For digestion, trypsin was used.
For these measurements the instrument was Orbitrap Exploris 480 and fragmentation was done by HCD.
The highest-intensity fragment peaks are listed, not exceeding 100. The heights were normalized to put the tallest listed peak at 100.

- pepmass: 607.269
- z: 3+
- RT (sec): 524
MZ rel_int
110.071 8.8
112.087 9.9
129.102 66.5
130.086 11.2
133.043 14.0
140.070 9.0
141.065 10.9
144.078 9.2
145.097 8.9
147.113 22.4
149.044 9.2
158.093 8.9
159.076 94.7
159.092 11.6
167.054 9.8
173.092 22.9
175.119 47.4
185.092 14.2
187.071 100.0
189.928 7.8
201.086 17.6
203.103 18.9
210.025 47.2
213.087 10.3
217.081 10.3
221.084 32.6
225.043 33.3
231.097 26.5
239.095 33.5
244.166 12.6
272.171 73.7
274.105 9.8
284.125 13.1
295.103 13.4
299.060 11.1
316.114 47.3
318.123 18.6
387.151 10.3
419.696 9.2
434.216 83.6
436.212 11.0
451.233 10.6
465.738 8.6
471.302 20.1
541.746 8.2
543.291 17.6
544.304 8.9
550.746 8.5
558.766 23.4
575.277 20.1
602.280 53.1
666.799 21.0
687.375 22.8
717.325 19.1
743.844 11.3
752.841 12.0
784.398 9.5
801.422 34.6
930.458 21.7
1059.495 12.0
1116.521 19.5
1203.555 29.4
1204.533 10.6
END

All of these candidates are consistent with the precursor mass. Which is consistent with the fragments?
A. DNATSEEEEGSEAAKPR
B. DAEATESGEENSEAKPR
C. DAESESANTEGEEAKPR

Answer: B
Matched b and y ions per candidate: 3 for A, 18 for B and 6 for C.

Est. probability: 99%
Annotated peaks:
Imm-R-NH3: 112.087
int. AT-CO: 145.097
y1-NH3: 158.093
a2: 159.076
int. AT: 173.092
y1: 175.119
b2: 187.071
int. AE: 201.086
int. TE-CO: 203.103
int. TE-H2O: 213.087
int. ES: 217.081
int. TE: 231.097
y2: 272.171
int. ESG: 274.105
b3: 316.114
b4: 387.151
y8^2+: 465.738
y4: 471.302
y10^2+: 558.766
y11^2+: 602.280
y12^2+: 666.799
y6: 687.375
y13^2+: 717.325
y14-H2O^2+: 743.844
y14^2+: 752.841
y7-NH3: 784.398
y7: 801.422
y8: 930.458
y9: 1059.495
y10: 1116.521
y11: 1203.555